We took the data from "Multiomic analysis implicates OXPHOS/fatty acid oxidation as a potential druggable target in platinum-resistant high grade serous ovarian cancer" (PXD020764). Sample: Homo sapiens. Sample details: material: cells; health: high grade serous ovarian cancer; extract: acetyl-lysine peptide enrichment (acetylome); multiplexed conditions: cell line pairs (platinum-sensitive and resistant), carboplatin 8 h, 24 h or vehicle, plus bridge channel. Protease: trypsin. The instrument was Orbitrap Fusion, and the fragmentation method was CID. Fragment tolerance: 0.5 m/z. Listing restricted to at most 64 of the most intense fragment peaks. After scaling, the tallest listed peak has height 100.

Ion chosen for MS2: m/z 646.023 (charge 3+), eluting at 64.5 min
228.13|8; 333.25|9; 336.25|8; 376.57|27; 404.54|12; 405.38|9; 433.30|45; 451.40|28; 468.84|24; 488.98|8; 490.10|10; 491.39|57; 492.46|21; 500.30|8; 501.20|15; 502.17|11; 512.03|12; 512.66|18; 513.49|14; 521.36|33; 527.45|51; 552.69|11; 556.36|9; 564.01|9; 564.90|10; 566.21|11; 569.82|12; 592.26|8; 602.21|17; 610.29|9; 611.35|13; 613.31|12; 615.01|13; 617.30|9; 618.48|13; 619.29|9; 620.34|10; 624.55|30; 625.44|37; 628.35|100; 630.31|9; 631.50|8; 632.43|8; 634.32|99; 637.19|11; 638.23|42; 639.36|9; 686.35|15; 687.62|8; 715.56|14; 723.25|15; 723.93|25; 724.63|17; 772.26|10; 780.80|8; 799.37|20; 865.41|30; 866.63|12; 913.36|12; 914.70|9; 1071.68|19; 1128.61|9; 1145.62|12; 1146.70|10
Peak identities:
ion	m/z
y2+	491.39
y3+	638.23
y5+	865.41
y5++	433.30
y6++	468.84
y9++	625.44
b4+	686.35
b5+	799.37
b6+	913.36
b7++	500.30
b8+	1071.68
b9+	1128.61
b9++	564.90
b11++	723.25
b12++	780.80
y3-H2O+	620.34
b8-H2O++	527.45
y2+ 13C	492.46
y3+ 13C	639.36
Ranked matches:
1. [TMT6plex]-DIDILNSAGK[Acetyl]M[Oxidation]DK[TMT6plex] [confident]
Modifications: a TMT 6/10/11-plex tag on the N-terminus, acetylation on K10, oxidation on M11 and a TMT 6/10/11-plex tag on K13
Calculated monoisotopic mass: 1935.0389 Da
Intensity explained: 37%
Bonds covered: 9 of 12
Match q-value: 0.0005
Source protein: SWI/SNF-related matrix-associated actin-dependent regulator of chromatin subfamily A member 5 (SMARCA5, O60264)
Position in protein: 431-443
Organism: Homo sapiens
Neutral mass: 1935.047 Da